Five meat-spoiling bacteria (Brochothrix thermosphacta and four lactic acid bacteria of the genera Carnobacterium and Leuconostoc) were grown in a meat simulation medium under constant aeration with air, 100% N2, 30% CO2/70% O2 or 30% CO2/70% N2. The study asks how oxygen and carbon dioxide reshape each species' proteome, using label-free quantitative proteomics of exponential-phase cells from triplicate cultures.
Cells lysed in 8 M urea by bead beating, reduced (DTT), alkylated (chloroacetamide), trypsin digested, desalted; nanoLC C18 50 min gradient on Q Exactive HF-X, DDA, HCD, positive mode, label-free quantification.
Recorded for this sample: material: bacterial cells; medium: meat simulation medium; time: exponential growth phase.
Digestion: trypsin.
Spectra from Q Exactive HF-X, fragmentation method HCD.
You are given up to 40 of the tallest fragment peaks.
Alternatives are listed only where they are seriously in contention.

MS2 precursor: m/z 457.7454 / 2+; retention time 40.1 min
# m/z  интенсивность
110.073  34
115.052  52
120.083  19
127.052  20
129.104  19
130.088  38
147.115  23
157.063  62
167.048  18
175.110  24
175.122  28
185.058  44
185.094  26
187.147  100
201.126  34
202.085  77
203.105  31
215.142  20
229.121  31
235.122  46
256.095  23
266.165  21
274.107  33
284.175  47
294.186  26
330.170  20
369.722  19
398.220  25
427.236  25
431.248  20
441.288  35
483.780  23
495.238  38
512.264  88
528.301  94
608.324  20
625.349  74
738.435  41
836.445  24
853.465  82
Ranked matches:
1. GDTLPHFK: 99%
Elemental formula: C42H63N11O12 | Bonds covered: 5 of 7 | Observed mass: 913.476 Da
Fragment annotation: imm H at 110.073 | imm F at 120.083 | y(1)-H2O at 129.104 | y(1)-NH3 at 130.088 | y(1) at 147.115 | b(3)-H2O at 256.095 | b(3) at 274.107 | y(2) at 294.186 | int(DTL) at 330.170 | y(3) at 431.248 | y(4) at 528.301